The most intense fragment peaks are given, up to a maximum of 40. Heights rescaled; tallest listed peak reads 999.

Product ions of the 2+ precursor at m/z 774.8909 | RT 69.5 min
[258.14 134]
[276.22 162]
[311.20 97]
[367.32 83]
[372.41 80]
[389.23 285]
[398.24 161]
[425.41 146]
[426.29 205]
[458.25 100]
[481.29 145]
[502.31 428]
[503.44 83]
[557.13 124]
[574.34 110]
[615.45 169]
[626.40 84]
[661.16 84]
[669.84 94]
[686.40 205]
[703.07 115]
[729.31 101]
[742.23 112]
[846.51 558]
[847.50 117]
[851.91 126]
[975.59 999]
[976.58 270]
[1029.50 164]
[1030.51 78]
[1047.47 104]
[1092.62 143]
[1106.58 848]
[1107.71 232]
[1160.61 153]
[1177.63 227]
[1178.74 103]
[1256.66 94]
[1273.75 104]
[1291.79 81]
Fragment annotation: 276.22 [y2], 389.23 [y3], 502.31 [y4], 615.45 [y5], 686.40 [y6], 846.51 [y7], 975.59 [y8], 1106.58 [y9], 1177.63 [y10], 1291.79 [y11], 703.07 [y12++], 258.14 [b3], 574.34 [b6], 1047.47 [b10], 1160.61 [b11], 1273.75 [b12], 426.29 [b5-NH3], 1029.50 [b10-H2O], 1256.66 [b12-NH3], 503.44 [y4 isotope], 847.50 [y7 isotope], 976.58 [y8 isotope], 1107.71 [y9 isotope], 1178.74 [y10 isotope]
Interpretation: SGLNAMEC(+57.02)ALLLEK, probability 99%
Modifications: carbamidomethylation on C8
Monoisotopic mass: 1547.7688 Da
Bond coverage: 11 of 13
Residues the ladder does not order: S1-G2, E13-K14

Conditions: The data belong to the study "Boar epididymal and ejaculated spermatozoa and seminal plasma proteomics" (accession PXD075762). Species sampled: Sus scrofa domesticus. Sample conditions: strain: Pietrain; material: epididymal spermatozoa; health: mature fertile; fraction: gel band 14; extract: SDS extraction, SDS-PAGE in-gel tryptic digest. The proteins had been digested by trypsin. The measurements used LTQ Orbitrap Velos as the mass spectrometer and CID for fragmentation. Fragment tolerance: 0.5 m/z.